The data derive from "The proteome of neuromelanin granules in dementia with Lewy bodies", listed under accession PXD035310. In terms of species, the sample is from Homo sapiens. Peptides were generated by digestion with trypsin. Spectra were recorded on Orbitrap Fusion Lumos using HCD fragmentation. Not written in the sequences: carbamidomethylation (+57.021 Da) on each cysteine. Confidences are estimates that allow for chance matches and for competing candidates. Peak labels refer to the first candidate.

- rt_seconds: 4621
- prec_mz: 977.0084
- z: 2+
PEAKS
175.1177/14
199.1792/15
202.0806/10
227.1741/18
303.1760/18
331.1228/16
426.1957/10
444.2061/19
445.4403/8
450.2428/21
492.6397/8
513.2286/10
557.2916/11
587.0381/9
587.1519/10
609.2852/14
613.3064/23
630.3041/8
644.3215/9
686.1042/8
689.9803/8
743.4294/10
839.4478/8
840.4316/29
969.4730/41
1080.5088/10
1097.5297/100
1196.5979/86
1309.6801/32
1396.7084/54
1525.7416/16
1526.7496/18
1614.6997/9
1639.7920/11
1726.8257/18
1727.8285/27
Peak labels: [(175.12, "y1 +R"), (303.18, "y2 +Q"), (450.24, "y3 +F"), (613.31, "y4 +Y"), (840.43, "y6 +NL"), (969.47, "y7 +E"), (1097.53, "y8 +Q"), (1196.60, "y9 +V"), (1309.68, "y10 +L"), (1396.71, "y11 +S"), (1525.74, "y12 +E"), (1639.79, "y13 +N"), (1726.83, "y14 +S"), (227.17, "b2 +IL"), (557.29, "b5 +SNE"), (644.32, "b6 +S"), (1080.51, "y8-17"), (839.45, "b8-17"), (199.18, "a2"), (202.08, "int. SN"), (331.12, "int. SNE"), (444.21, "int. LSNE"), (1526.75, "y12 13C"), (1727.83, "y14 13C")]
Rank 1: ILSNESLVQENLYFQR (almost certain)
Mods: none; Monoisotopic mass: 1952.0003 Da; Matched intensity: 85%; From protein: Protein-arginine deiminase type-2 (PADI2, Q9Y2J8); Protein's organism: Homo sapiens; Observed mass: 1952.002 Da